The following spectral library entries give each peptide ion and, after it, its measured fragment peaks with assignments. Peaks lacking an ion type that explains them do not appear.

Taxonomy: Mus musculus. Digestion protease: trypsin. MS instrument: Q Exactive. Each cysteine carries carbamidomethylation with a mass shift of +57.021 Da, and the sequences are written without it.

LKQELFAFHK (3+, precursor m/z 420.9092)
-----
m/z 120.081: 10000 imm(F)
m/z 129.103: 6948 y1-H2O
m/z 110.072: 6641 imm(H)
m/z 284.173: 2595 y2
m/z 102.055: 2430 imm(E)
m/z 502.277: 2020 y4
m/z 266.161: 1520 y2-H2O
m/z 147.113: 1316 y1
m/z 431.240: 1068 y3
m/z 649.344: 1034 y5
m/z 356.172: 992 internal AFH
m/z 101.071: 954 imm(Q)
m/z 242.186: 457 b2
m/z 353.182: 455 internal QEL-H2O
m/z 499.288: 450 b4
m/z 130.087: 396 y1-NH3
m/z 371.195: 352 internal QEL
m/z 325.182: 338 y5++
-----
Probability: 99%